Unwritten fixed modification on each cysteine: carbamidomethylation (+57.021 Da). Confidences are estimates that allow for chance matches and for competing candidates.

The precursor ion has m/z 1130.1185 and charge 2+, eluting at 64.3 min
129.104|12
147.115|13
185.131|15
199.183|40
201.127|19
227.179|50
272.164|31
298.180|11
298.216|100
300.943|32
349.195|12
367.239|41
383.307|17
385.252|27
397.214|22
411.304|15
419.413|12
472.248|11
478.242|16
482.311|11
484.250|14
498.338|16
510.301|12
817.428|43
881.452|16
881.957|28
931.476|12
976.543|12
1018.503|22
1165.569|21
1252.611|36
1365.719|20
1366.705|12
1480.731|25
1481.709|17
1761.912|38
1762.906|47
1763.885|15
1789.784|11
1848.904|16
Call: IIALSPALDLSFSNPEIEAMK, 0.99
Modifications: none
Chemical formula: C102H167N23O32S
Monoisotopic mass: 2258.1868 Da
Precursor mass error: +15.8 ppm
Assignments:
129.104,y1-H2O
147.115,y1
185.131,internal-IA
199.183,a2
201.127,internal-LS
227.179,b2
272.164,internal-ALS
298.180,internal-LSP
298.216,b3
349.195,y3
383.307,a4
385.252,internal-IALS
397.214,internal-PALD
411.304,b4
478.242,y4
498.338,b5
510.301,internal-PALDL
817.428,y7
881.452,y16^2
881.957,y16^2 iso1
931.476,y8
1018.503,y9
1165.569,y10
1252.611,y11
1480.731,y13
1761.912,y16
1762.906,y16 iso1
1848.904,y17

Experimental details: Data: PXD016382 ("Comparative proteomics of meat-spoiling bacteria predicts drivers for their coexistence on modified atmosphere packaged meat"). Sample details: material: bacterial cells; medium: meat simulation medium; time: exponential growth phase. The proteins underwent trypsin digestion. Instrument used: Q Exactive HF-X. Fragmentation used: HCD.